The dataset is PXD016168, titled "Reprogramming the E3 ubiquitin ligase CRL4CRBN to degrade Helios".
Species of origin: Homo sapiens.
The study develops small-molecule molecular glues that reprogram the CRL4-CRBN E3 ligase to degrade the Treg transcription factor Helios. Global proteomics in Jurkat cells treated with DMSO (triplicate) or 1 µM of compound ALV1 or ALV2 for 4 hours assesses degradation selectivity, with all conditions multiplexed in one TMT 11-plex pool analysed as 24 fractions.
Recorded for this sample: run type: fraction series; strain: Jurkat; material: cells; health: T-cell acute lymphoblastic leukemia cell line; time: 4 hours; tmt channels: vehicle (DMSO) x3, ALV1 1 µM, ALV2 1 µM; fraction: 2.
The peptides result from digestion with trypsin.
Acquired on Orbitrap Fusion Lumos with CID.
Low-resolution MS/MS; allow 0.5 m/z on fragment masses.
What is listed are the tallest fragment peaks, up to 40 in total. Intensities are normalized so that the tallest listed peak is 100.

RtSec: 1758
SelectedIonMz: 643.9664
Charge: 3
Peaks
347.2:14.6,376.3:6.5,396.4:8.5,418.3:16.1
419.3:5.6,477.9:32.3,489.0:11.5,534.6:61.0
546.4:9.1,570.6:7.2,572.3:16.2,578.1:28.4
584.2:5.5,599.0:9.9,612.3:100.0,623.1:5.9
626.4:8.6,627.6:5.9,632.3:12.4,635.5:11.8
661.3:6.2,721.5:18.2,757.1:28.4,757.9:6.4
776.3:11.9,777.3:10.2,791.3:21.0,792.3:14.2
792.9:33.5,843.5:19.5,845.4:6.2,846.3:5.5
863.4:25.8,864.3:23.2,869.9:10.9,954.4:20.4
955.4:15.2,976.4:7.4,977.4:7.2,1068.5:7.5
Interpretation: (tmt)-GSEGC(cam)AYLSDDGAATAR [confident, 99%]
Mods: a TMT 6/10/11-plex tag on the N-terminus and carbamidomethylation on C5 | Precursor mass error: +1.9 ppm | Intensity explained: 53% | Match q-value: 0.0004 | Observed mass: 1928.877 Da
Annotation: y3 = 347.2, y4 = 418.3, y4 isotope = 419.3, b7 2+ = 477.9, y10 2+ = 489.0, b8 2+ = 534.6, y6 = 546.4, b9 2+ = 578.1, b10-H2O 2+ = 626.4, b10 2+ = 635.5, y7 = 661.3, b12 2+ = 721.5, b13 2+ = 757.1, y8 = 776.3, b6 = 791.3, y9-H2O = 845.4, y9 = 863.4, b7 = 954.4, b7 isotope = 955.4, y10 = 976.4